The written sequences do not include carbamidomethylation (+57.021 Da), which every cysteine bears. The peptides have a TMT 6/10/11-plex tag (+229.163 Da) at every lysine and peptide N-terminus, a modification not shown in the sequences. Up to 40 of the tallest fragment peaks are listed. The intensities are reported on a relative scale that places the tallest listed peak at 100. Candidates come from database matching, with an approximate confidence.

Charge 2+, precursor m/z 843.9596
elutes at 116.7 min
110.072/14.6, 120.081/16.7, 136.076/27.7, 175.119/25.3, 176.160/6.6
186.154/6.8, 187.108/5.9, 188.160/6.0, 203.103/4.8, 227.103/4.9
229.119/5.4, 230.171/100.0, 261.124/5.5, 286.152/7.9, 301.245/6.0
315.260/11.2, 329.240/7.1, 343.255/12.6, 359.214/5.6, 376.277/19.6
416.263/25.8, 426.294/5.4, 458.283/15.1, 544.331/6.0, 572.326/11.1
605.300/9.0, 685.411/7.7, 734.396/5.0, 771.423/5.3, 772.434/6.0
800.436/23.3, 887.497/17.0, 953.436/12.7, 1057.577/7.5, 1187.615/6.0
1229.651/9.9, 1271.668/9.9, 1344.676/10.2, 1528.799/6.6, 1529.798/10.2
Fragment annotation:
* 175.119 = y_1
* 230.171 = intact tag
* 286.152 = y_2-NH3
* 315.260 = a_1
* 343.255 = b_1
* 416.263 = y_3
* 458.283 = b_2
* 544.331 = a_3
* 572.326 = b_3
* 685.411 = b_4
* 800.436 = b_5
* 887.497 = y_8
* 1057.577 = b_8
* 1229.651 = y_11
* 1271.668 = b_10
* 1344.676 = y_12
Rank 1: IDNIDISGVDLQR
How sure: almost certain
Mods: only the fixed ones
Formula: C69[13C]4H124N19[15N]O25
Intensity explained: 59%
Backbone bonds with an ion: 8 of 12
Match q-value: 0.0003
Protein's organism: Saccharomyces cerevisiae
Order not shown by the fragments: I6-G8, V9-D10, L11-Q12

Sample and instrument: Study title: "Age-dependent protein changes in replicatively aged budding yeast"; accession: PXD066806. The sample is from Saccharomyces cerevisiae. Sample details: strain: BY4743 (diploid); material: isolated nuclei. Protease used: trypsin. Spectrometer: Q Exactive.